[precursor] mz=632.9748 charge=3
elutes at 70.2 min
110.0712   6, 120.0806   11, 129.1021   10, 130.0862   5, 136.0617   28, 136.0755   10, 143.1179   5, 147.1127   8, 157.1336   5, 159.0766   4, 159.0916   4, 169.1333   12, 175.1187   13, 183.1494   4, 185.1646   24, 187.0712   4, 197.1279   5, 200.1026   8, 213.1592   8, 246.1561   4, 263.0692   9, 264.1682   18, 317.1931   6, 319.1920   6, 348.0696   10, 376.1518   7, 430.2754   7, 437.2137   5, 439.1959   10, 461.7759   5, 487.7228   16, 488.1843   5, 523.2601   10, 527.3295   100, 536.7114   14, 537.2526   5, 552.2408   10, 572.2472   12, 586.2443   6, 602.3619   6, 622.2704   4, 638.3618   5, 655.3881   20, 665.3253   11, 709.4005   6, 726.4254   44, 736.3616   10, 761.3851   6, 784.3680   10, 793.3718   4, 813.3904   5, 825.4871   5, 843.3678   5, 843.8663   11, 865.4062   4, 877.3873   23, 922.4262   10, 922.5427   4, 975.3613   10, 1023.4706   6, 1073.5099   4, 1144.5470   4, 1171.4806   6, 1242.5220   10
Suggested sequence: M[Oxidation]DLFRS[Phospho]EPVAQPLAAR
Reliability: near certain
PTMs: oxidation on M1 and phosphorylation on S6
Precursor error: +3.2 ppm
Explained intensity: 61%
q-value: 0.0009
From protein: Replication-associated recombination protein A (PA2613, Q9I0M5)
Precursor neutral mass: 1895.903 Da
Residues whose order the peaks leave open: M1-D2, F4-E7
Marked peaks:
y5 527.3295
y7 726.4254
b7-H3PO4 877.3873
y6 655.3881
y5++ 264.1682
b8-H3PO4++ 487.7228
b8++ 536.7114
y1 175.1187
int(PV-CO) 169.1333
immonium F 120.0806
b7 975.3613
b10 1242.5220
b7-H3PO4++ 439.1959
b2 263.0692
int(AQ) 200.1026
b3 376.1518
y4 430.2754
b9++ 586.2443
y7-NH3 709.4005
b9 1171.4806
y3 317.1931
y13++ 761.3851
int(PV) 197.1279
b9-H3PO4++ 537.2526
y8 825.4871
y6-NH3 638.3618
b7++ 488.1843
y9++ 461.7759
b9-H3PO4 1073.5099
b10-H3PO4 1144.5470
y9 922.5427
y2 246.1561

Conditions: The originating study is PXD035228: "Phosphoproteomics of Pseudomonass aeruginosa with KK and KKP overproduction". The material is from Pseudomonas aeruginosa PAO1. The digestion used trypsin. MS instrument: Q Exactive HF | fragmentation: HCD.